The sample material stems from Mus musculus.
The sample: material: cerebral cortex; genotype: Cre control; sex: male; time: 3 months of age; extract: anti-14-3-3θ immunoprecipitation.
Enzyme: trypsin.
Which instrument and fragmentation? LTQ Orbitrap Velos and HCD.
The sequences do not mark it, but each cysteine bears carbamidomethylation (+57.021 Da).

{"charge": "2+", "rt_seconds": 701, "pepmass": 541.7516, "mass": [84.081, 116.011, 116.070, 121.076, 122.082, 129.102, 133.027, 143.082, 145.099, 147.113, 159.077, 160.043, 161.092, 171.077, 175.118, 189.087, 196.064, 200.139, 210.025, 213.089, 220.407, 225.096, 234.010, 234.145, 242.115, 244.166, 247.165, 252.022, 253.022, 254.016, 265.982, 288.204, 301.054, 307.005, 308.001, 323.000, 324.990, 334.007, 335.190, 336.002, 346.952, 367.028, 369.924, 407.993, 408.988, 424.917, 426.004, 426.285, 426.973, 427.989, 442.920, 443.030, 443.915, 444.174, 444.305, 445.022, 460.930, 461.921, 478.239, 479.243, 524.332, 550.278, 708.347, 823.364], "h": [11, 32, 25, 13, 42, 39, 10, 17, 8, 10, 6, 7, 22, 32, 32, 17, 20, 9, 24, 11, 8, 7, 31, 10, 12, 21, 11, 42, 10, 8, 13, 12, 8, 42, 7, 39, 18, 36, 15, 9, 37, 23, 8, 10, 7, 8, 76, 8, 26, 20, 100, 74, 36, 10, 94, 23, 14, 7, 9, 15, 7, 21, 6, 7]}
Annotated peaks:
147.113,y1 +K
234.145,y2 +S
335.190,y3 +T
479.243,y5 +GS
550.278,y6 +A
708.347,y8 +SA
823.364,y9 +D
189.087,b2 +ST
129.102,y1-H2O
171.077,b2-H2O
242.115,b3-H2O
444.174,b5-H2O
161.092,a2
84.081,imm(K-NH3)
Proposed sequence: STADSAAGSTSK
Estimated probability: 0.90
PTMs: none | Formula: C41H71N13O21 | Error: -0.1 ppm | Explained intensity: 16% | Bonds covered: 8 of 11 | Organism: Mus musculus | Observed mass: 1081.489 Da | Order not fixed by the main ion series: S1-T2, S5-A6, G8-S9